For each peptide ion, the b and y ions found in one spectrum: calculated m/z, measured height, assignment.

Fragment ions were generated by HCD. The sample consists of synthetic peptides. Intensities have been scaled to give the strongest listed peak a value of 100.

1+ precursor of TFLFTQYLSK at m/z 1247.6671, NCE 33
147.113 16 y1
234.145 24 y2
249.123 100 b2
347.229 25 y3
362.207 80 b3
509.276 21 b4
510.292 37 y4
610.324 9 b5
638.351 19 y5
738.382 15 b6
739.398 20 y6
886.467 13 y7
901.445 17 b7

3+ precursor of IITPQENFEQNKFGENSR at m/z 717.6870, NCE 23
227.175 34 b2
328.223 22 b3
562.258 2 y5
709.326 4 y6
735.342 2 y12(2+)
799.863 3 y13(2+)
863.893 4 y14(2+)
912.419 98 y15(2+)
962.943 100 y16(2+)
1019.485 6 y17(2+)

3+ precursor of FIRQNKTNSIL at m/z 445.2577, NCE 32
132.102 100 y1
245.186 4 y2
261.160 8 b2
330.185 6 b5(2+)
394.232 4 b6(2+)
417.261 13 b3
444.756 16 b7(2+)
501.778 18 b8(2+)
545.294 38 b9(2+)
601.836 5 b10(2+)
659.362 35 b5
787.457 18 b6
888.505 5 b7

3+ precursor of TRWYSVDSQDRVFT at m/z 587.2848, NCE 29
120.066 58 y1
258.156 13 b2
267.134 27 y2
304.153 1 b4(2+)
347.669 11 b5(2+)
397.203 4 b6(2+)
426.714 3 y7(2+)
444.235 7 b3
454.717 7 b7(2+)
498.233 5 b8(2+)
522.303 13 y4
607.299 29 b4
637.330 46 y5
694.331 77 b5
697.826 100 b11(2+)
747.360 80 b12(2+)
765.389 41 y6
793.399 36 b6
820.894 77 b13(2+)
829.900 4 y13(2+)
852.421 36 y7
908.426 39 b7
967.448 42 y8
995.458 6 b8
1066.516 3 y9
1238.544 3 b10

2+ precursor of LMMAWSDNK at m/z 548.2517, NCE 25
147.113 4 y1
245.132 46 b2
261.156 8 y2
376.172 9 b3
426.189 8 y7(2+)
447.209 5 b4
463.215 13 y4
491.710 4 y8(2+)
633.289 2 b5
649.294 28 y5
720.321 42 b6
851.372 100 y7
982.412 16 y8

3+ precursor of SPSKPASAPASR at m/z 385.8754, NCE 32
175.119 12 y1
185.092 13 b2
215.624 44 y4(2+)
262.151 11 y2
272.124 2 b3
284.658 2 b6(2+)
328.174 1 b7(2+)
333.188 43 y3
378.704 7 y8(2+)
400.219 5 b4
430.241 100 y4
442.751 1 y9(2+)
497.272 2 b5
501.278 9 y5
568.309 3 b6
588.310 14 y6
655.341 5 b7
659.347 8 y7
726.378 2 b8
756.400 28 y8

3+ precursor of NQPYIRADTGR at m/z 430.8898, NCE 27
243.109 7 b2
333.188 8 y3
338.180 3 y6(2+)
394.722 4 y7(2+)
476.254 10 y8(2+)
519.252 1 y5
524.780 100 y9(2+)
588.810 1 y10(2+)

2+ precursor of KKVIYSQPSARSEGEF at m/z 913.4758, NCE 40
166.086 5 y1
257.197 54 b2
352.150 2 y3
356.266 54 b3
469.350 21 b4
632.413 9 b5
719.445 4 b6
724.326 7 y6
795.363 11 y7
847.504 4 b7
849.428 2 y15(2+)
882.395 9 y8
979.448 100 y9
1107.506 17 y10
1194.539 65 y11
1357.602 53 y12
1470.686 19 y13
1569.754 4 y14

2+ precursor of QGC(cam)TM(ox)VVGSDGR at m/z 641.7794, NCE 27
175.119 1 y1
186.087 5 b2
232.140 25 y2
346.118 8 b3
347.167 7 y3
418.700 2 y8(2+)
434.199 10 y4
447.166 2 b4
469.224 4 y9(2+)
491.221 100 y5
549.239 9 y10(2+)
577.750 2 y11(2+)
590.289 65 y6
594.201 2 b5
689.358 35 y7
693.269 5 b6
792.338 4 b7
836.393 13 y8
937.441 14 y9
1051.418 2 b10
1097.471 5 y10
1154.493 3 y11

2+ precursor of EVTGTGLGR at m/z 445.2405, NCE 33
175.119 10 y1
229.118 11 b2
232.140 13 y2
252.150 2 y5(2+)
345.224 8 y3
402.246 45 y4
503.294 26 y5
560.315 55 y6
661.363 100 y7
760.431 2 y8

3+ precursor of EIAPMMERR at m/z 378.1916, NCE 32
166.114 5 y2(2+)
175.119 23 y1
243.134 2 b2
296.155 10 y4(2+)
331.220 8 y2
361.675 40 y5(2+)
410.202 100 y6(2+)
445.720 57 y7(2+)
460.263 2 y3
502.262 2 y8(2+)
591.303 6 y4
722.344 5 y5

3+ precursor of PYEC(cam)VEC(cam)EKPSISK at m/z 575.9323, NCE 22
147.113 8 y1
234.145 8 y2
261.123 27 b2
330.208 3 y6(2+)
390.166 12 b3
474.745 10 y8(2+)
531.314 17 y5
539.266 6 y9(2+)
550.197 5 b4
588.800 8 y10(2+)
649.265 6 b5
659.409 4 y6
668.815 32 y11(2+)
733.337 100 y12(2+)
778.308 7 b6
788.451 3 y7
790.342 4 b13(2+)
814.868 59 y13(2+)
938.338 2 b7
948.482 4 y8
1067.381 4 b8
1077.525 3 y9

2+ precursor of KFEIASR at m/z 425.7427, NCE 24
175.119 4 y1
262.151 2 y2
276.171 8 b2
333.188 11 y3
361.695 2 y6(2+)
405.213 4 b3
446.272 25 y4
518.297 2 b4
575.315 68 y5
722.383 100 y6